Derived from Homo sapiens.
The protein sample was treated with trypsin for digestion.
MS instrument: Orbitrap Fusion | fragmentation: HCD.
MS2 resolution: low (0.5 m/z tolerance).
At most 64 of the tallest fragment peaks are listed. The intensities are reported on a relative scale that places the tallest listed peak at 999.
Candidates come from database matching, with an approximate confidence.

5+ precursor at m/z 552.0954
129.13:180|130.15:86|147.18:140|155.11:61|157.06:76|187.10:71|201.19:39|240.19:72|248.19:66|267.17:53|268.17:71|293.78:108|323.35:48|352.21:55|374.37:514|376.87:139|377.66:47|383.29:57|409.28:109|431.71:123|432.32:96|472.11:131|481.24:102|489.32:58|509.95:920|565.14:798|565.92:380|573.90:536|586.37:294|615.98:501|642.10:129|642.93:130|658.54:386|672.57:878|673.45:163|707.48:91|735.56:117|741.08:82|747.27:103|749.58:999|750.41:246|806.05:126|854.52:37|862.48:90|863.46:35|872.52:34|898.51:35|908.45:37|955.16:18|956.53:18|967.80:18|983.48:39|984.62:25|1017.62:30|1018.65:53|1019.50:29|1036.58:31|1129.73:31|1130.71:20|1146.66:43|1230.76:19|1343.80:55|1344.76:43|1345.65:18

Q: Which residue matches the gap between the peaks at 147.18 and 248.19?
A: The match is threonine (T): gap 101.01, residue mass 101.05.

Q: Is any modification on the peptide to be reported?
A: Negative.

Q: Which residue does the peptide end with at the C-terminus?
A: That is lysine (K).

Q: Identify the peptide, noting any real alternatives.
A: TLHEWLQQHGIPGLQGVDTRELTK (confidence 99%)

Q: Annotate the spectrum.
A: 129.13 [y1-H2O] | 147.18 [y1] | 187.10 [a2] | 248.19 [y2] | 352.21 [b3] | 374.37 [y6++] | 431.71 [y7++] | 472.11 [y13+++ or y4-H2O] | 509.95 [y14+++ or y9++] | 573.90 [y10++] | 615.98 [b10++] | 658.54 [y12++] | 672.57 [b11++] | 707.48 [y13++] | 747.27 [y6] | 749.58 [b13++] | 806.05 [b14++] | 862.48 [y7] | 863.46 [y7 iso1] | 898.51 [b16++] | 908.45 [b7] | 1036.58 [b8] | 1146.66 [y10] | 1343.80 [b11] | 1344.76 [b11 iso1]

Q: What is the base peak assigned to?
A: The identity of the m/z 749.58 peak is b13++: the first 13 residues (TLHEWLQQHGIPG), charge 2+.